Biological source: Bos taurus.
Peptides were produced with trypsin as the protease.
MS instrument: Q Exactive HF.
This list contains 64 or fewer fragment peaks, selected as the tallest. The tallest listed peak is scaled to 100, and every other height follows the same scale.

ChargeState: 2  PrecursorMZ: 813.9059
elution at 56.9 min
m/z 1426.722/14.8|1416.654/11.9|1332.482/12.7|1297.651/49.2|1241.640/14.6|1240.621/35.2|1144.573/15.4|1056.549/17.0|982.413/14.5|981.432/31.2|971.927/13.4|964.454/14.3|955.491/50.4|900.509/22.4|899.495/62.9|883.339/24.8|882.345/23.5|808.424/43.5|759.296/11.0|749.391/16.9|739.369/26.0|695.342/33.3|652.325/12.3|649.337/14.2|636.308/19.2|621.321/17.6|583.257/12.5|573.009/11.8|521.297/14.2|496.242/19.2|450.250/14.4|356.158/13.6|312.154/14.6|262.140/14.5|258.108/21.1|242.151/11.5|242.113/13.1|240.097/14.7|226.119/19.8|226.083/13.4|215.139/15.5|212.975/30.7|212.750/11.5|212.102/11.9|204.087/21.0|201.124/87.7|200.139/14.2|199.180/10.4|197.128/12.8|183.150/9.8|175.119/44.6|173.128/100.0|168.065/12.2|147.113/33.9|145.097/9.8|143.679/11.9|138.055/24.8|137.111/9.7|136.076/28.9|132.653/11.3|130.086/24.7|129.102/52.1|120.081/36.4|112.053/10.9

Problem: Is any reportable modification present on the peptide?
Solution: Yes, it is modified: propionamide on C10.

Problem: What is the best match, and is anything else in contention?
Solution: SLEGPSTFLC[+71.0371]SSSLK, very high

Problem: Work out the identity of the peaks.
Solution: 173.128 = a2, 201.124 = b2, 129.102 = y1-H2O, 955.491 = y8, 1297.651 = y12, 808.424 = y7, 120.081 = imm. F, 1240.621 = y11, 147.113 = y1, 695.342 = y6, 130.086 = y1-NH3, 1056.549 = y9, 312.154 = b3-H2O, 521.297 = y5, 649.337 = y12++, 242.113 = int. GPS

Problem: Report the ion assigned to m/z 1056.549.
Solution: The identity of the m/z 1056.549 peak is y9: the last 9 residues (TFLCSSSLK), charge 1+.

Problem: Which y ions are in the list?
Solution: y1, y5, y6, y7, y8, y9, y11 and y12.

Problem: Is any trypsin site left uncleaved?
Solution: Zero.

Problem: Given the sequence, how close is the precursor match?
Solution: The error is +0.1 ppm, given a calculated m/z of 813.9058.